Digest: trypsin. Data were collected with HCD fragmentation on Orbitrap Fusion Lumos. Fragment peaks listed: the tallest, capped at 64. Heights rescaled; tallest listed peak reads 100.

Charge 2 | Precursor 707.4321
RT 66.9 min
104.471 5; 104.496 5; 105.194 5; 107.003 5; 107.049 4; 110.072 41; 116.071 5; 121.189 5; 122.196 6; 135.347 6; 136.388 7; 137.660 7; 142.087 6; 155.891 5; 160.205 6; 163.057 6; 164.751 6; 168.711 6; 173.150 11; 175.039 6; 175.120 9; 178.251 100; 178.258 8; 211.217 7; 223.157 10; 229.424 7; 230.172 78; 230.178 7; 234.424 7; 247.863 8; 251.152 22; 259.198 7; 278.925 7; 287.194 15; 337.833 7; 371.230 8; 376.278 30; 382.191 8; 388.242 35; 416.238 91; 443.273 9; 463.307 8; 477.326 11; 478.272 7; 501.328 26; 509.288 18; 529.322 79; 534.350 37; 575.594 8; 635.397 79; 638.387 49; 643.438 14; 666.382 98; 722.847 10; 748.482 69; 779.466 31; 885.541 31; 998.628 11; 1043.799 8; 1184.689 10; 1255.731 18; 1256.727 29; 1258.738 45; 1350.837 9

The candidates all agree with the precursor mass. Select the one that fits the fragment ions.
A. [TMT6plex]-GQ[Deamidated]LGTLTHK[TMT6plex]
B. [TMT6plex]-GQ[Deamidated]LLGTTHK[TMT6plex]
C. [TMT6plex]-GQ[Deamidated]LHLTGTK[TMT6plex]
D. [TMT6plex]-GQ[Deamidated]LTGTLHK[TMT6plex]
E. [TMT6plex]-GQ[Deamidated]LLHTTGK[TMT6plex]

Option C.

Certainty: firm, 99%
Peak assignments:
| m/z | ion |
|---|---|
| 376.278 | y1 |
| 477.326 | y2 |
| 534.350 | y3 |
| 635.397 | y4 |
| 748.482 | y5 |
| 885.541 | y6 |
| 443.273 | y6(2+) |
| 998.628 | y7 |
| 287.194 | b1 |
| 416.238 | b2 |
| 529.322 | b3 |
| 666.382 | b4 |
| 779.466 | b5 |
| 259.198 | a1 |
| 388.242 | a2 |
| 501.328 | a3 |
| 638.387 | a4 |
| 223.157 | internal-LH-CO |
| 251.152 | internal-LH |
| 110.072 | immonium H |
| 230.172 | whole tag |